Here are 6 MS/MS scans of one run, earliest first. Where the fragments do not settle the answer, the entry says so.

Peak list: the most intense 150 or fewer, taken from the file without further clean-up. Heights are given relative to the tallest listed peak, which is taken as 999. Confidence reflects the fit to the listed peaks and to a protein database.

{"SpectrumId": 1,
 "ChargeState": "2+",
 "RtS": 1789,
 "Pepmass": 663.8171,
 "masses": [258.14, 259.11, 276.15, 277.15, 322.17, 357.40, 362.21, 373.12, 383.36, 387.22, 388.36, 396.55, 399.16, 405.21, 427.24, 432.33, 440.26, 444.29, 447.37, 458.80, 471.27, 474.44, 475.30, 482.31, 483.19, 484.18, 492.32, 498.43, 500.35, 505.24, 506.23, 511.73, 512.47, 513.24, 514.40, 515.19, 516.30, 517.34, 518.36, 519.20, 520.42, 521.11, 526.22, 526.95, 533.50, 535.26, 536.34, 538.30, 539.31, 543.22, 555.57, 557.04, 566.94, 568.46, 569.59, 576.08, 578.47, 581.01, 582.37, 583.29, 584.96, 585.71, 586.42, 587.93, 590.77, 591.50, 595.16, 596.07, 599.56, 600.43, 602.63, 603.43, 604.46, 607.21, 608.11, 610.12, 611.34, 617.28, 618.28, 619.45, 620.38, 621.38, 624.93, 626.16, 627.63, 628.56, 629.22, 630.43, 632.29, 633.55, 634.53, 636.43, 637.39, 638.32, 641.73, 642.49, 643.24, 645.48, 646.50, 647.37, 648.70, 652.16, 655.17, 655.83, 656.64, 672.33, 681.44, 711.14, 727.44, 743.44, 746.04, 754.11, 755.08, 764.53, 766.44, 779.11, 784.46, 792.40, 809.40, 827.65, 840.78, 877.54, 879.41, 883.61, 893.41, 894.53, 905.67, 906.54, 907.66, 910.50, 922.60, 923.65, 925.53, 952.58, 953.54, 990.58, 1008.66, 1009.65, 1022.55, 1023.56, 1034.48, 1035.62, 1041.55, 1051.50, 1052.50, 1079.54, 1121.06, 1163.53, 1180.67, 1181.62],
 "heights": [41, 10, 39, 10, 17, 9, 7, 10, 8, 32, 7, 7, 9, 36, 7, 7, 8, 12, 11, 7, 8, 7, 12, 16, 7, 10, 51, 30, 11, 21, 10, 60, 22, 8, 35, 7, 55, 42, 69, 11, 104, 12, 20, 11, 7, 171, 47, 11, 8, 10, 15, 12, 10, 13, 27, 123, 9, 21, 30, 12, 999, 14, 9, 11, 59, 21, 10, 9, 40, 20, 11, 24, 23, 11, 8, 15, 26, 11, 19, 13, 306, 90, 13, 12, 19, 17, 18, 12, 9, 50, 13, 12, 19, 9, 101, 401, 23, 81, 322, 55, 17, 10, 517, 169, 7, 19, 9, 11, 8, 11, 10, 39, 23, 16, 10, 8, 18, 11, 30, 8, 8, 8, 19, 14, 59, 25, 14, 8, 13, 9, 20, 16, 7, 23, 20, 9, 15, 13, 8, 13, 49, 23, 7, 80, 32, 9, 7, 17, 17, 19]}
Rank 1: [Carbamyl]-DERVEHLEEK
Match probability: 0.75
Runners-up: other (confidence 0.25)
Annotated peaks: 584.96 y9^2, 576.08 y9-H2O^2, 520.42 y8^2, 1051.50 b8, 518.36 y4, 1034.48 b8-NH3, 258.14 y2-H2O, 276.15 y2, 405.21 y3, 387.22 y3-H2O, 1052.50 b8 M+1, 809.40 b6, 1035.62 b8-NH3 M+1, 526.22 b4-NH3, 519.20 y4 M+1, 388.36 y3-H2O M+1

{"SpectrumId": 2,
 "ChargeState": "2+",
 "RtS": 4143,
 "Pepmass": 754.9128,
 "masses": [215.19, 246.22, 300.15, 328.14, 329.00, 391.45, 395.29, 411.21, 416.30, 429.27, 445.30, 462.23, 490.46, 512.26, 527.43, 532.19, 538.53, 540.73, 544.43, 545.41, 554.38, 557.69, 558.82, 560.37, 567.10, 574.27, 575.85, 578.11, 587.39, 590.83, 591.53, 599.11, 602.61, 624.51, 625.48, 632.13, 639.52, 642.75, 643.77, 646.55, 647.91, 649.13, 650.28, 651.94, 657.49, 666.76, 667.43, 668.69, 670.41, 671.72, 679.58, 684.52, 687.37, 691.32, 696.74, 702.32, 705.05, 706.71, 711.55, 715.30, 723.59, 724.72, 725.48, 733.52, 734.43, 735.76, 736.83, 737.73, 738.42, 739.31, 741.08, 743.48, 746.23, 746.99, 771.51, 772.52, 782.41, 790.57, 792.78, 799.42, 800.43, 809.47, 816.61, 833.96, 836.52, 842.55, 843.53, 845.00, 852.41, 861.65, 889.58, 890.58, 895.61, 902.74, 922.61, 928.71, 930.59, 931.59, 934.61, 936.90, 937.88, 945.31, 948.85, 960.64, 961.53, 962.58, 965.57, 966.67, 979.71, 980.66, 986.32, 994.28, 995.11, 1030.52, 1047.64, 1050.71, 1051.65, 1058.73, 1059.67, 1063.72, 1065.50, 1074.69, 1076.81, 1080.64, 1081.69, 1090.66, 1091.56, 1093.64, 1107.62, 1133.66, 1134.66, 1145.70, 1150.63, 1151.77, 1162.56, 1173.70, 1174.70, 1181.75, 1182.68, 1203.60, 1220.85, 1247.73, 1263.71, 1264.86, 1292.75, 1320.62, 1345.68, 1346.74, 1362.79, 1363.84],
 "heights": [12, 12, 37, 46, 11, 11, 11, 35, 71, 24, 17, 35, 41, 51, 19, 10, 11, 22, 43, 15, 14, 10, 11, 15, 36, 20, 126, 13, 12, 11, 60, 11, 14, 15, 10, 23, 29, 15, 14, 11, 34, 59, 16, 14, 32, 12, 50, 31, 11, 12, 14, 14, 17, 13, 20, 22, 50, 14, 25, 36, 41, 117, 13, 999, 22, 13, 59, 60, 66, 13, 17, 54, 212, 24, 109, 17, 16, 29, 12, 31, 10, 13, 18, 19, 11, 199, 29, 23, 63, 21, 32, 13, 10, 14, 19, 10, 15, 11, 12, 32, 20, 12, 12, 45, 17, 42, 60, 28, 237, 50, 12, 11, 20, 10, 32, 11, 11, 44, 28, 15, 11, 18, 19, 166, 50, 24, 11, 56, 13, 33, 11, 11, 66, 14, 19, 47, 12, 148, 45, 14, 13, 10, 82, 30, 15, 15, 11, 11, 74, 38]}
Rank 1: [Carbamyl]-GNITTHANIQGLVK
Match probability: 0.85
Runners-up: other (confidence 0.15)
Annotated peaks: 979.71 y9, 746.23 parent-H2O^2, 842.55 y8, 1080.64 y10, 1181.75 y11, 575.85 b11^2, 771.51 y7, 1263.71 b12, 1362.79 b13, 416.30 y4, 738.42 b7, 1150.63 b11, 852.41 b8, 591.53 y11^2, 965.57 b9, 1093.64 b10, 512.26 b5-H2O, 667.43 b6, 980.66 y9 M+1, 1081.69 y10 M+1, 705.05 y13^2, 328.14 b3, 1182.68 y11 M+1, 544.43 y5, 962.58 y9-NH3, 490.46 y9^2, 1363.84 b13 M+1, 300.15 a3, 411.21 b4-H2O, 647.91 y12^2, 1133.66 b11-NH3, 657.49 y6, 1264.86 b12 M+1, 843.53 y8 M+1, 966.67 b9 M+1, 429.27 b4, 772.52 y7 M+1, 545.41 y5 M+1, 1151.77 b11 M+1, 739.31 b7 M+1, 1134.66 b11-NH3 M+1

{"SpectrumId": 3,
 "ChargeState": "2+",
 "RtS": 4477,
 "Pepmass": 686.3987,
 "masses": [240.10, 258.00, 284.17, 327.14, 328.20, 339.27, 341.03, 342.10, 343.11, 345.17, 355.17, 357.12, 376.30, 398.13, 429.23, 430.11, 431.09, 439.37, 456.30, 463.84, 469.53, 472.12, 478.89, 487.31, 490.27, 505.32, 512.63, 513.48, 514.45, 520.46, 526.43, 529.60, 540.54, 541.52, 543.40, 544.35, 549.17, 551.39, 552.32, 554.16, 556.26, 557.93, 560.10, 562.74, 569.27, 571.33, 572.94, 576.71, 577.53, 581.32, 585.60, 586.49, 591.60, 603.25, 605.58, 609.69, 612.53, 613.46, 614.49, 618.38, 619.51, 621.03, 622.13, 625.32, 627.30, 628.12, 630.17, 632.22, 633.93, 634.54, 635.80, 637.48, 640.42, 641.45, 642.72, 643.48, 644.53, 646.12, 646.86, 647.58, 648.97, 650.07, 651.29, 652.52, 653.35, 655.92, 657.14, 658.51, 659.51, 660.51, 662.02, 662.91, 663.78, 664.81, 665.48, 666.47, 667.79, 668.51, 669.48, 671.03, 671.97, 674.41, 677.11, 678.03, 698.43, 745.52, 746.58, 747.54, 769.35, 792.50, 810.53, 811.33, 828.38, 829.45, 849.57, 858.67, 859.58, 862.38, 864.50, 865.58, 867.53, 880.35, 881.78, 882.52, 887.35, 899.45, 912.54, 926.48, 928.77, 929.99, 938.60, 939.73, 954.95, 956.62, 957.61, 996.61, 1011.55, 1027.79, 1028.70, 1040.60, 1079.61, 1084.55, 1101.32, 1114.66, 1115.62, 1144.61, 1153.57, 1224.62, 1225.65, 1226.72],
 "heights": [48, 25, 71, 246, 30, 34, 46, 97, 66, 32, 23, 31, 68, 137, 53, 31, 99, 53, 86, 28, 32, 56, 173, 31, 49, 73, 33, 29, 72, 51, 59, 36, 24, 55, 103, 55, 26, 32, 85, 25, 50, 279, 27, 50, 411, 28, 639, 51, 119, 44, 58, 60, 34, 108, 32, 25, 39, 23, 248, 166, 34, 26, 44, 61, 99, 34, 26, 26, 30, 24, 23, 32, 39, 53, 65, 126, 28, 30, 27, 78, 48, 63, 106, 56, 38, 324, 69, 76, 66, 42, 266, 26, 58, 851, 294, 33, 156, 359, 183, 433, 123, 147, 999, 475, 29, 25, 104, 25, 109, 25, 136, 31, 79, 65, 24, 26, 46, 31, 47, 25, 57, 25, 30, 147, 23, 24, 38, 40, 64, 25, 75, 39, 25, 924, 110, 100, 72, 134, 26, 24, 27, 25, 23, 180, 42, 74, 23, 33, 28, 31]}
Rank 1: [Carbamyl]-TISAPLKLETQK
Match probability: 0.85
Runners-up: other (confidence 0.15)
Annotated peaks: 677.11 parent-H2O^2, 956.62 y8, 557.93 y10^2, 614.49 y11^2, 327.14 b3-H2O, 1114.66 y10, 478.89 y8^2, 618.38 y5, 398.13 b4-H2O, 1027.79 y9, 957.61 y8 M+1, 746.58 y6, 996.61 b9, 938.60 y8-H2O, 505.32 y4, 376.30 y3, 867.53 b8, 240.10 b2-H2O, 859.58 y7, 1115.62 y10 M+1, 939.73 y8-H2O M+1, 619.51 y5 M+1, 345.17 b3, 1079.61 b10-H2O, 1028.70 y9 M+1, 747.54 y6 M+1, 849.57 b8-H2O

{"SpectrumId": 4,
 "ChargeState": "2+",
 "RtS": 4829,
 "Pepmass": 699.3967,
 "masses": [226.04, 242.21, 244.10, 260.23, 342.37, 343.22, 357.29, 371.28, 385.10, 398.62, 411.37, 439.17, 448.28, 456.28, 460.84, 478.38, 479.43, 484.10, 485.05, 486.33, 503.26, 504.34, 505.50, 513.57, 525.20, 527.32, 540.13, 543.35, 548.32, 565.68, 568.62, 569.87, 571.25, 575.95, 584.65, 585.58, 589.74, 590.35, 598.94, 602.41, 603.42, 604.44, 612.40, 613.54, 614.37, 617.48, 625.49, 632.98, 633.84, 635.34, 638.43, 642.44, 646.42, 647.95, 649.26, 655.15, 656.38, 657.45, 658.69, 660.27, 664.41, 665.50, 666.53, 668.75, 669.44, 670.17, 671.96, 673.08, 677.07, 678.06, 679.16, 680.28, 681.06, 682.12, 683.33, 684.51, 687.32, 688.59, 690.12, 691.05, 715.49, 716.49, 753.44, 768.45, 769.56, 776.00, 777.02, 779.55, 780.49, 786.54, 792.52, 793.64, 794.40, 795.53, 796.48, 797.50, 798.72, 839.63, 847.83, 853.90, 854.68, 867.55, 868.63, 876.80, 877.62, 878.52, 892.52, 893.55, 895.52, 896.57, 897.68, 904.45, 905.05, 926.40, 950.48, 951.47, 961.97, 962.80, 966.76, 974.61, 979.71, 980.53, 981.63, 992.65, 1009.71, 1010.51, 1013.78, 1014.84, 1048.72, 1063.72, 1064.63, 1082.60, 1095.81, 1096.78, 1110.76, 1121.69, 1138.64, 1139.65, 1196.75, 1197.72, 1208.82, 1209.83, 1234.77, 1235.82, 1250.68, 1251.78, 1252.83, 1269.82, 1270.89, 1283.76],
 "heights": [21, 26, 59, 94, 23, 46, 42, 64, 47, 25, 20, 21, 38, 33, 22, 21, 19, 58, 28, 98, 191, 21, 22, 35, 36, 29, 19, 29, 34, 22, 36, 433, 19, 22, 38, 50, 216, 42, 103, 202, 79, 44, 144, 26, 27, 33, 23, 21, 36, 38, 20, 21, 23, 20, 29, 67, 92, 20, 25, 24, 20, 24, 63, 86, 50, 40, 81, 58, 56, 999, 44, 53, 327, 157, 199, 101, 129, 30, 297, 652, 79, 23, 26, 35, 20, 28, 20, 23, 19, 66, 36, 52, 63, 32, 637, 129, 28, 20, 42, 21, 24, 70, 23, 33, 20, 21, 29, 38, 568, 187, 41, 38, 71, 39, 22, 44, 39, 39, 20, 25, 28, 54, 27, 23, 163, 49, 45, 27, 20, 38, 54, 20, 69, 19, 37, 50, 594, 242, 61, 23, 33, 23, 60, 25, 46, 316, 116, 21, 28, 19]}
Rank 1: [Carbamyl]-GQRVQAIVNELK
Match probability: 0.85
Runners-up: other (confidence 0.15)
Annotated peaks: 796.48 b7, 1138.64 b10, 895.52 b8, 569.87 b10^2, 1251.78 b11, 1139.65 b10 M+1, 602.41 y5, 683.33 b6, 503.26 y4, 1009.71 b9, 612.40 b5, 797.50 b7 M+1, 1252.83 b11 M+1, 684.51 b6 M+1, 486.33 y4-NH3, 260.23 y2, 603.42 y5 M+1, 715.49 y6, 786.54 y7, 371.28 y3-H2O, 357.29 a3, 456.28 a4, 242.21 y2-H2O, 613.54 b5 M+1, 716.49 y6 M+1, 878.52 b8-NH3, 504.34 y4 M+1

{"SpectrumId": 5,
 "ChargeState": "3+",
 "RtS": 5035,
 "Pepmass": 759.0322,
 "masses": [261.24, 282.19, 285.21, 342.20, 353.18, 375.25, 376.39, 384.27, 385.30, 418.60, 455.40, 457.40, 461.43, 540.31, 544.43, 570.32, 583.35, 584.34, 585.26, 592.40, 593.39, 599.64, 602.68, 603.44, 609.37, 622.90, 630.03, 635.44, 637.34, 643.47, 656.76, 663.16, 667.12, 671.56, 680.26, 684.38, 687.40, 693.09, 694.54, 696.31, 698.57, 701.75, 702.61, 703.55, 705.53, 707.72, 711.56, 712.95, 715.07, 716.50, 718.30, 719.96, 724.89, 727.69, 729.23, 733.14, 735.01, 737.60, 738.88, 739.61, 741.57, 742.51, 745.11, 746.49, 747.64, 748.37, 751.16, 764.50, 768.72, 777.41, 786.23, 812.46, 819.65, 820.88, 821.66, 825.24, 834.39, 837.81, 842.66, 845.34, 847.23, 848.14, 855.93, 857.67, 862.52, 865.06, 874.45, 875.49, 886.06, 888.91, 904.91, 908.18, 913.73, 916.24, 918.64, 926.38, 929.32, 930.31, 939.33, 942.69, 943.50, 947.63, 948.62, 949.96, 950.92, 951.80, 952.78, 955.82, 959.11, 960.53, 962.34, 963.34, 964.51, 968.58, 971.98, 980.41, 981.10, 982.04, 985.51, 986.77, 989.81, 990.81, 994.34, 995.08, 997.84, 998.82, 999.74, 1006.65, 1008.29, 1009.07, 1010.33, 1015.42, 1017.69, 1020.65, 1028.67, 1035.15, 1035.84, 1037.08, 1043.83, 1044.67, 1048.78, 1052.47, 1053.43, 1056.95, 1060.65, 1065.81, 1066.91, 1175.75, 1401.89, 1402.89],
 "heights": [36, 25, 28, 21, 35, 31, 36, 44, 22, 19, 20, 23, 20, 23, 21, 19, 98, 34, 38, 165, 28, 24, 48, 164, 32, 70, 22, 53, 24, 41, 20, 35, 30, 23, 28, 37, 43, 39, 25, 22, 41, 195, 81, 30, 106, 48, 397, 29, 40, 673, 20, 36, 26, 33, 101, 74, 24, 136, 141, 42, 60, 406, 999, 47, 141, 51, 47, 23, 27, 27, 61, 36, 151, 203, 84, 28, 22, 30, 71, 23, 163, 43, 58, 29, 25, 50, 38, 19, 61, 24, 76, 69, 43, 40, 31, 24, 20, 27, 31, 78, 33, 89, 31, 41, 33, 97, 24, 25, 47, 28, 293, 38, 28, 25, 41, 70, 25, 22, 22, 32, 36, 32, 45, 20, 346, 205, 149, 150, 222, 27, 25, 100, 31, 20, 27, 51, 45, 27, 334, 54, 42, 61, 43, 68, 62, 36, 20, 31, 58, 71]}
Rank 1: [Carbamyl]-THADDYKPEDLQNISSSIAK
Match probability: 0.85
Runners-up: other (confidence 0.15)
Annotated peaks: 997.84 y18^2, 962.34 y17^2, 701.75 y13^2, 592.40 y6, 603.44 y16^3, 847.23 y15^2, 819.65 y8, 705.53 y7, 729.23 b12^2, 583.35 b5, 947.63 y9, 1060.65 y10, 1401.89 y13, 746.49 b6, 874.45 b7, 584.34 b5 M+1, 948.62 y9 M+1, 1175.75 y11, 593.39 y6 M+1, 282.19 b2, 875.49 b7 M+1

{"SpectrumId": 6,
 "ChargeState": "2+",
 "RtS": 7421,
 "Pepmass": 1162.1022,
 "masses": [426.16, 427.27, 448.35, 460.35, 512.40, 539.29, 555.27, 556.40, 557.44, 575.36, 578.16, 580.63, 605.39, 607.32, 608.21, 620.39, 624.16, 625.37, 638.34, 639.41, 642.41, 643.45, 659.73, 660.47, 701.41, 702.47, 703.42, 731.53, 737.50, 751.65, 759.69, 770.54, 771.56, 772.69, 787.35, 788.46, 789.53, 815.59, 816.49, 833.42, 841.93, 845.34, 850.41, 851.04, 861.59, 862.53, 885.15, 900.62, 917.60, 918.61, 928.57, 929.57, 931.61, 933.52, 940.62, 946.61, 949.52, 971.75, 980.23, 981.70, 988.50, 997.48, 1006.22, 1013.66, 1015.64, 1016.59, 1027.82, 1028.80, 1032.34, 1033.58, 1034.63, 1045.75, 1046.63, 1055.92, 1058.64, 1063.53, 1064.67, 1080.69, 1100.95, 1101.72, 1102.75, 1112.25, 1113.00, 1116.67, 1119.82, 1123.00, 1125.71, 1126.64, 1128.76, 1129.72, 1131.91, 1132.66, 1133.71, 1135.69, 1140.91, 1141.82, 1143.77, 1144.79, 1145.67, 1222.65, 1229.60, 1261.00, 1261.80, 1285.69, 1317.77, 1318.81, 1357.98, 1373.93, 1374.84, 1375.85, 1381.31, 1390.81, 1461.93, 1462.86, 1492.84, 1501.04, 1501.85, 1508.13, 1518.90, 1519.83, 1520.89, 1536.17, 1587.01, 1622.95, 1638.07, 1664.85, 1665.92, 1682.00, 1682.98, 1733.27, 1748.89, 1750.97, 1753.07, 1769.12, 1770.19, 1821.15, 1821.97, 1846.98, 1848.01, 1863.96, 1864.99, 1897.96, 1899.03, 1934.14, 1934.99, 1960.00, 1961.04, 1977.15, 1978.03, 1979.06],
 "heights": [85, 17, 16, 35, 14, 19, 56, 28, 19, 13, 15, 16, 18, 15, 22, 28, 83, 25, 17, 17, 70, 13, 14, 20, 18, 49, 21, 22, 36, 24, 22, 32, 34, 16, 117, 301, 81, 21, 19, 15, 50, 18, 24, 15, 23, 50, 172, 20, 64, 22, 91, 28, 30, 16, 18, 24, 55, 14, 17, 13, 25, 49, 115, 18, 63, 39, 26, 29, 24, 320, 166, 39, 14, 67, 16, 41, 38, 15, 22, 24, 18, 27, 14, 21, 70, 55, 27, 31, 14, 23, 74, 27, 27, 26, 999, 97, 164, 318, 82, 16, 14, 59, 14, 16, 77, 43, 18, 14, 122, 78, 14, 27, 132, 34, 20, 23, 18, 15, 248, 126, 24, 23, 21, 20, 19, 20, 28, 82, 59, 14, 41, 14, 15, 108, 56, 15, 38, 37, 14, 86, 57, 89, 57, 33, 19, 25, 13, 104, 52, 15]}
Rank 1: [Carbamyl]-GIVIESYGSGGVPFEGRDILSK
Match probability: 0.85
Runners-up: other (confidence 0.15)
Annotated peaks: 1144.79 b12-H2O or y10-NH3, 788.46 y7, 1518.90 y15, 885.15 y17^2, 1143.77 y10-H2O, 1461.93 y14, 1519.83 y15 M+1, 1374.84 y13, 787.35 b7-H2O, 1006.22 y19^2, 1769.12 y17, 1977.15 b19, 1897.96 y18, 1863.96 b18, 426.16 b4, 1682.00 y16, 789.53 y7 M+1, 1375.85 y13 M+1, 1317.77 y12, 642.41 b6, 917.60 y8, 1682.98 y16 M+1, 1864.99 b18 M+1, 1899.03 y18 M+1, 555.27 b5, 1770.19 y17 M+1, 949.52 b9, 1978.03 b19 M+1, 862.53 b8, 1318.81 y12 M+1, 1063.53 b11, 1748.89 b17, 1846.98 b18-NH3, 460.35 y4, 1462.86 y14 M+1, 771.56 y7-NH3, 770.54 y7-H2O, 931.61 b9-H2O, 1112.25 y21^2, 1960.00 b19-NH3, 988.50 b10-H2O, 731.53 y6, 918.61 y8 M+1, 1664.85 y16-NH3, 427.27 b4 M+1, 772.69 y7-NH3 M+1, 1848.01 b18-NH3 M+1, 643.45 b6 M+1, 1961.04 b19-NH3 M+1

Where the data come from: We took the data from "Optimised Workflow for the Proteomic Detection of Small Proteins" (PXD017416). The biological material was derived from Bacillus subtilis subsp. subtilis str. 168. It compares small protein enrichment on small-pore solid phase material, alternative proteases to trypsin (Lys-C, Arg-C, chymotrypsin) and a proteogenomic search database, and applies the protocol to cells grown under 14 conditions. Conditions of this sample: strain: 168 trp+; material: cells; extract: Lys-C digest; method: LTQ Orbitrap Elite, CID. The proteins underwent trypsin digestion. Fragment ions were generated by CID. Expect fragment mass errors of up to 0.5 m/z.